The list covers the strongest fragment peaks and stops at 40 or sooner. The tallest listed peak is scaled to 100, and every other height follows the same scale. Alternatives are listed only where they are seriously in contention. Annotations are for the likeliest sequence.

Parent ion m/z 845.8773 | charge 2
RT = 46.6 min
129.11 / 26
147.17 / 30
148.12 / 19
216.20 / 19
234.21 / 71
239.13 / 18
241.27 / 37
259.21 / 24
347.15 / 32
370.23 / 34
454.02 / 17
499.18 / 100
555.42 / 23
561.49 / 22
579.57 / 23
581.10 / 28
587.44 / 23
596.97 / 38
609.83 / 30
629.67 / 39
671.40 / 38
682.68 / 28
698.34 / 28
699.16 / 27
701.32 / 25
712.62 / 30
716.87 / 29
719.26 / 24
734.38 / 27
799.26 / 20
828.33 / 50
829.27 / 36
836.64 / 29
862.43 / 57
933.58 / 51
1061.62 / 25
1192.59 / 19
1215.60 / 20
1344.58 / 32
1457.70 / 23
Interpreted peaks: y1 +K 147.17, y2 +S 234.21, y3 +L 347.15, y6 +EEE 734.38, y7 +K 862.43, y8 +A 933.58, y9 +Q 1061.62, y10 +M 1192.59, y10^2 596.97, b2 +[-17.0265]-QE 241.27, b3 +E 370.23, b4 +E 499.18, b10 1215.60, b11 +E 1344.58, b12 +L 1457.70, y1-18 129.11, y2-18 216.20, y5-18 587.44, y12-18^2 716.87
Best candidate: [-17.0265]-QEEEMQAKEEELSK, probability 0.99
Modifications: cyclisation to pyroglutamate on the N-terminus | Chemical formula: C69H111N17O30S | Mass error: -0.2 ppm | Taxon: Danio rerio

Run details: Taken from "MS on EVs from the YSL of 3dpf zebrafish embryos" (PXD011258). The specimen is from Danio rerio. Sample details: material: extracellular vesicles. The proteins had been digested by trypsin. MS instrument: LTQ Orbitrap | fragmentation: HCD. MS2 resolution: low (0.5 m/z tolerance).